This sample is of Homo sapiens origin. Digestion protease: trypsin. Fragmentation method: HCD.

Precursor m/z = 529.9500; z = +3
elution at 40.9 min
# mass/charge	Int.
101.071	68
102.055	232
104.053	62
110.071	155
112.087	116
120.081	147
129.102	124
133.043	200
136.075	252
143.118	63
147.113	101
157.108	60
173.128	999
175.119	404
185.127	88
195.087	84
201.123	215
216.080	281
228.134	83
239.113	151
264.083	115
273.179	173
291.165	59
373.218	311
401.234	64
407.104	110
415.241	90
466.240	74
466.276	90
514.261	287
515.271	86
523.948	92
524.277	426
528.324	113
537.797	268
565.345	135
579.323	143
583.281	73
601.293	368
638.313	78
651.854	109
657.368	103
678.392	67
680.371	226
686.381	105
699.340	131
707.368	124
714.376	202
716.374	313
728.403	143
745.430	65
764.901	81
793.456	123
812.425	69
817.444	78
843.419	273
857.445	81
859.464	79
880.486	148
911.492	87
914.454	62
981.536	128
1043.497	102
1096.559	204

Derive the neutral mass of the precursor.
In daltons, 1586.828, from (m/z − 1.00728) × 3.

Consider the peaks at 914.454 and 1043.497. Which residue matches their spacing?
gap=129.043; residue=glutamate (E); residue mass=129.043

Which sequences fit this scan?
RELDSIEAELTRR - confident, 99%

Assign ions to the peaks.
175.119  y1
273.179  y4²⁺
745.430  y6
373.218  y6²⁺
537.797  y9²⁺
651.854  y11²⁺
716.374  y12²⁺
514.261  b4
601.293  b5
714.376  b6
843.419  b7
914.454  b8
1043.497  b9
707.368  b12²⁺
157.108  y1-H2O
415.241  y3-NH3
528.324  y4-NH3
657.368  y5-NH3
728.403  y6-NH3
857.445  y7-NH3
583.281  b5-H2O
686.381  a6
523.948  parent-H2O³⁺
524.277  parent-NH3³⁺
173.128  int SI-CO
201.123  int SI
102.055  Imm-E
112.087  Imm-R-NH3

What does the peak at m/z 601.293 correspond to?
The ion at m/z 601.293 is b5, corresponding to the first 5 residues (RELDS), charge 1+.

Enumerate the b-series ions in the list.
b4, b5, b6, b7, b8, b9 and b12.

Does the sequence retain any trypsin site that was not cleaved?
Uncut after R1 and R12; total 2.